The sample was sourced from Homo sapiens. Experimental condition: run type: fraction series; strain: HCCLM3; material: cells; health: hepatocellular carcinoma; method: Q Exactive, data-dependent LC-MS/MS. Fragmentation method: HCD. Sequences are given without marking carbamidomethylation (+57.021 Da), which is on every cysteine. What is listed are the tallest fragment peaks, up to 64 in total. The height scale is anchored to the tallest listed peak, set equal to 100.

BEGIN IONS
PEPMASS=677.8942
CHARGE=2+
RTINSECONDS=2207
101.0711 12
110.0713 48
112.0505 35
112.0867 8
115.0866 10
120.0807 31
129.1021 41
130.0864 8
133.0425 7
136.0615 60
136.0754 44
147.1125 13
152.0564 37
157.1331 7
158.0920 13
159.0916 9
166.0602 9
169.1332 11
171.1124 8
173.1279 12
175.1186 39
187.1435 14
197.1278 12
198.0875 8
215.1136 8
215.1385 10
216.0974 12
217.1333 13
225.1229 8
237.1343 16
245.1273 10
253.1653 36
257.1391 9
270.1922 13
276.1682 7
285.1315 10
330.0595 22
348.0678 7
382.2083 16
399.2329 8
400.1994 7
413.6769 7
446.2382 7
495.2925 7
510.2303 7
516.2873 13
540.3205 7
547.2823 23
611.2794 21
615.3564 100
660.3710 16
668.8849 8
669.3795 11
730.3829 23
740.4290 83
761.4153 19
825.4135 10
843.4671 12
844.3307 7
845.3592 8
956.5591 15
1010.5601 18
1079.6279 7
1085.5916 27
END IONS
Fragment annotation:
- y1 +R, 175.1186
- y5, 516.2873
- y6 +V, 615.3564
- y7 +D, 730.3829
- y8 +L, 843.4671
- y9 +L, 956.5591
- y10 +E, 1085.5916
- b2 +LR, 270.1922
- b3 +E, 399.2329
- b6 +LLD, 740.4290
- b9 +VGN, 1010.5601
- y1-NH3, 158.0920
- y2-NH3, 215.1136
- b2-NH3, 253.1653
- b3-NH3, 382.2083
- b4-NH3, 495.2925
- p-H2O++, 668.8849
- p-NH3++, 669.3795
- Imm-R-NH3, 112.0867
Suggested sequence: LRELLDVGNIGR - secure
PTMs: none | Formula: C58H103N19O18 | Calculated mass: 1353.7728 Da | Source protein: 1-phosphatidylinositol 4,5-bisphosphate phosphodiesterase beta-1 (PLCB1, Q9NQ66) | Location: 86-97 | Taxon: Homo sapiens | Stretches of unproven order: L1-R2, G8-N9, I10-G11